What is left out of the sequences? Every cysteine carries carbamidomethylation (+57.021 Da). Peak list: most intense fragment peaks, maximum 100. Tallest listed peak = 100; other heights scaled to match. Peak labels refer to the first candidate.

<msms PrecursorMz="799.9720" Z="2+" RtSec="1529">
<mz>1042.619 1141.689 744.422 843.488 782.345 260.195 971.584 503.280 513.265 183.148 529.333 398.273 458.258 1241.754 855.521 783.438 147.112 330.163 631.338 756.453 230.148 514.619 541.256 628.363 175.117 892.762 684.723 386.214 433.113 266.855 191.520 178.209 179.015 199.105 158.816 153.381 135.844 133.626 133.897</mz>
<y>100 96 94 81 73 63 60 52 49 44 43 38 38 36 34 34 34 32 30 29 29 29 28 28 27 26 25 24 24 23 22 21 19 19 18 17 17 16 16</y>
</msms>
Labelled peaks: 147.112 y1; 260.195 y2; 503.280 y5; 631.338 y6; 744.422 y7; 843.488 y8; 971.584 y9; 1042.619 y10; 1141.689 y11; 230.148 b2; 458.258 b4; 628.363 b6; 756.453 b7; 855.521 b8; 330.163 int(TEV); 398.273 int(VVAK)
Leading candidate: KTEVVAKVIQGGELK (very high, 99%)
Theoretical neutral mass: 1597.9403 Da
Mass error: -6.8 ppm
Explained intensity: 56%
Bonds covered: 10 of 14
From protein: Pyruvate kinase (Fjoh_1141, A5FKV1)
Species: Flavobacterium johnsoniae
Observed mass: 1597.929 Da
Residues the ladder does not order: K1-T2, E3-V4, G11-E13

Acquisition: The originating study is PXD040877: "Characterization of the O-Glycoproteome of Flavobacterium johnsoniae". The sample was prepared from Flavobacterium johnsoniae UW101. The study characterises the O-glycoproteome of the gliding Bacteroidota bacterium Flavobacterium johnsoniae, identifying glycosylation sites and the major glycan structure. Cells were fractionated into membrane (cell envelope), soluble and culture fluid fractions. Each fraction was separated by SDS-PAGE into 12 bands and analysed. Digestion was done with trypsin. MS used: Orbitrap Fusion Lumos.